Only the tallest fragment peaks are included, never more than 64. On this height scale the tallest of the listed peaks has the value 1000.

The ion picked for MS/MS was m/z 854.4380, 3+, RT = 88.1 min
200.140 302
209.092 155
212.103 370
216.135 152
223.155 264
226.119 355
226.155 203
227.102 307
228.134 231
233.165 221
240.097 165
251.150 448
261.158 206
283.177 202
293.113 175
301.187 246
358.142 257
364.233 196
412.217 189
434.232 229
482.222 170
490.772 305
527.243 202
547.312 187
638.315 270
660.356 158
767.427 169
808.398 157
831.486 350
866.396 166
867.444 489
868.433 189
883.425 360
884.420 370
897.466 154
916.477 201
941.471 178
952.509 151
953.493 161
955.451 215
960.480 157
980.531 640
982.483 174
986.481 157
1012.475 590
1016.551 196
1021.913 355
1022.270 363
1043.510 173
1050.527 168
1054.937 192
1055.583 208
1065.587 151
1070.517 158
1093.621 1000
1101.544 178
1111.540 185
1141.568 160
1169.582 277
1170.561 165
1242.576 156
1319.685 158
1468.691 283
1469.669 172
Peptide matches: {"THLRDMIILPEMVGSMVGVYN(+0.98)GK": 0.75, "another sequence or form": 0.25}
Interpreted peaks:
482.222,y(4)
638.315,y(6)
868.433,y(8)
955.451,y(9)
1012.475,y(10)
1111.540,y(11)
1242.576,y(12)
1468.691,y(14)
867.444,b(7)
434.232,b(7)(2+)
980.531,b(8)
490.772,b(8)(2+)
1093.621,b(9)
547.312,b(9)(2+)
660.356,b(11)(2+)
953.493,b(17)-H2O(2+)
982.483,b(18)-NH3(2+)
1170.561,b(21)-H2O(2+)
358.142,int. PEM

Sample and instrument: The sample is from Mus musculus. The sample: strain: NRAS-mutated mouse melanoma cells; material: cultured melanoma cells; medium: HAM F-12 with 10% fetal bovine serum; extract: anti-ARAF immunoprecipitation, on-bead tryptic digest. Protease: trypsin. How were the spectra acquired? On Q Exactive HF-X, using HCD.